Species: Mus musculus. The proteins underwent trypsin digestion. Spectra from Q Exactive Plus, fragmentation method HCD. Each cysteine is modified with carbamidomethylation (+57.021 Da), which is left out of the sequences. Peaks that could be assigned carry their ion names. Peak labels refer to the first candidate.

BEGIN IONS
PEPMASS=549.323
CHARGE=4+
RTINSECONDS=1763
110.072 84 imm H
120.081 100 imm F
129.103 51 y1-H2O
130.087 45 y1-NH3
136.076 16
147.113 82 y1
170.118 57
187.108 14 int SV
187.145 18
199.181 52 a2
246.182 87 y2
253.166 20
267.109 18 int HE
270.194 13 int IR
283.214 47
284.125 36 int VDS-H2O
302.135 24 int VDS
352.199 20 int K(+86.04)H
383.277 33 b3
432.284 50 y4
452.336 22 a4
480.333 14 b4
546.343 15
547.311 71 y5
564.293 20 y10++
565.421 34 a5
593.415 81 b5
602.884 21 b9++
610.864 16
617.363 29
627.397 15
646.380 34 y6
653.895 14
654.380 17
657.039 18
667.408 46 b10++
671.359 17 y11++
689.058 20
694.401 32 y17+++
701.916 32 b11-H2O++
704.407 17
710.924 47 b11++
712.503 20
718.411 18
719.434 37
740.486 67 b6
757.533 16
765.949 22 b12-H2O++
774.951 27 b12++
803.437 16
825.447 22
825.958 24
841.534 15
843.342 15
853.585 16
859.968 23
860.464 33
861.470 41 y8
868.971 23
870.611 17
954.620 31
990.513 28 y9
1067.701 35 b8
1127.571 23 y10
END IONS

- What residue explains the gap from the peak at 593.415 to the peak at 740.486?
  The interval measures 147.071 and matches phenylalanine (F), residue mass 147.068.

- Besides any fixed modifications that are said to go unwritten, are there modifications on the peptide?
  Modified: yes (hydroxyisobutyrylation on K8).

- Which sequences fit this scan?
  IIRPIFLK(+86.04)HESQVDSVVK [0.90]

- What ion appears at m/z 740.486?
  m/z 740.486 is labelled b6, which refers to the first 6 residues (IIRPIF), charge 1+.

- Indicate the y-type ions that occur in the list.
  y1, y2, y4, y5, y6, y8, y9, y10, y11 and y17.